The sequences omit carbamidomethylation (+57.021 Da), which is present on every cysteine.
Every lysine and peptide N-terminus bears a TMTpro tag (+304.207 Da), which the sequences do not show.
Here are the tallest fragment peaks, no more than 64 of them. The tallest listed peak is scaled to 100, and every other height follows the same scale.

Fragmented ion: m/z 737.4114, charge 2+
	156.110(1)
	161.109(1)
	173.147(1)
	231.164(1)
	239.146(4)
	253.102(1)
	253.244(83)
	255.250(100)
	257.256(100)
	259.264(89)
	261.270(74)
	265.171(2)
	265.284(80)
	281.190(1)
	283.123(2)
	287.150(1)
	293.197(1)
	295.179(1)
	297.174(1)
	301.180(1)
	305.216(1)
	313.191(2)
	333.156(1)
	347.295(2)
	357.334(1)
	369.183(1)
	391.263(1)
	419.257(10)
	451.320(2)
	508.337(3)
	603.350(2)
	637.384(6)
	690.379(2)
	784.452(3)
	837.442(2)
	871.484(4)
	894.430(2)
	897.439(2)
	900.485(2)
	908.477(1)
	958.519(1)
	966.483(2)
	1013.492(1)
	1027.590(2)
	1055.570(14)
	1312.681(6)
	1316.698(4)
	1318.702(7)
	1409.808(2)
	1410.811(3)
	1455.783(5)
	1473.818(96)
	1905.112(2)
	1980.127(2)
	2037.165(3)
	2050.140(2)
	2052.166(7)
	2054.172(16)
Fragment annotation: y1 451.320, y2 508.337, y3 637.384, y4 784.452, y5 871.484, y6 958.519, y7 1055.570, b1 419.257, b4 690.379, b5 837.442, b6 966.483, a1 391.263, prec 1473.818, tag ion 305.216
Assignment: NPSSFEGK
Reliability: 90%
PTMs: only the fixed ones; Molecular formula: C53[13C]14H106N12[15N]4O20; Theoretical neutral mass: 1472.8120 Da; Precursor error: -2.6 ppm; Matched intensity: 19%; Backbone bonds with an ion: 7 of 7; Measured neutral mass: 1472.808 Da; Residues the ladder does not order: none

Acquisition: The sample material stems from Cricetulus griseus. Proteins were digested with trypsin. Acquisition was done on timsTOF Pro.